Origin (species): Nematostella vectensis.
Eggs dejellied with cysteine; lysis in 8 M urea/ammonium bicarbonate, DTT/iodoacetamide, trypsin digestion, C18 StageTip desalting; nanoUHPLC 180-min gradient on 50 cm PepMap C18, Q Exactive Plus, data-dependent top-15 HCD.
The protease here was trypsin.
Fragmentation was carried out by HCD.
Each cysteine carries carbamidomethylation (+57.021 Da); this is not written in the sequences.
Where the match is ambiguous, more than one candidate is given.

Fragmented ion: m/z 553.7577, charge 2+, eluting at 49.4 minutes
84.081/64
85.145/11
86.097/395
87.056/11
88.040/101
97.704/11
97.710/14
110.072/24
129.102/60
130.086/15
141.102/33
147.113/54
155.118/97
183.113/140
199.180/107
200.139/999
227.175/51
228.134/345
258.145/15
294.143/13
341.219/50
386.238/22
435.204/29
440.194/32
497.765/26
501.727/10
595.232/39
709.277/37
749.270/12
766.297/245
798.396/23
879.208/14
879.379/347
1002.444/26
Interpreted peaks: 147.113 y1 +K | 435.204 y3 +CQ | 595.232 y4 +C | 709.277 y5 +N | 766.297 y6 +G | 879.379 y7 +L | 440.194 y7²⁺ | 228.134 b2 +NI | 341.219 b3 +L | 129.102 y1-H2O | 130.086 y1-NH3 | 258.145 y2-NH3 | 749.270 y6-NH3 | 87.056 a1 | 200.139 a2 | 199.180 int(IL-CO) | 227.175 int(IL) | 84.081 imm K-NH3 | 86.097 imm L/I
Best match: NILGNCCQK (99%)
Modifications: only the fixed ones
Molecular formula: C43H75N15O15S2
Monoisotopic mass: 1105.5008 Da
Error: -0.0 ppm
Share of listed intensity explained: 84%
Bonds covered: 6 of 8
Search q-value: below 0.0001
Source protein: N.vectensis toxin 7 (P0DQR3)
Location: 72-80
Observed mass: 1105.501 Da
Order taken from the database: N1-I2, C7-Q8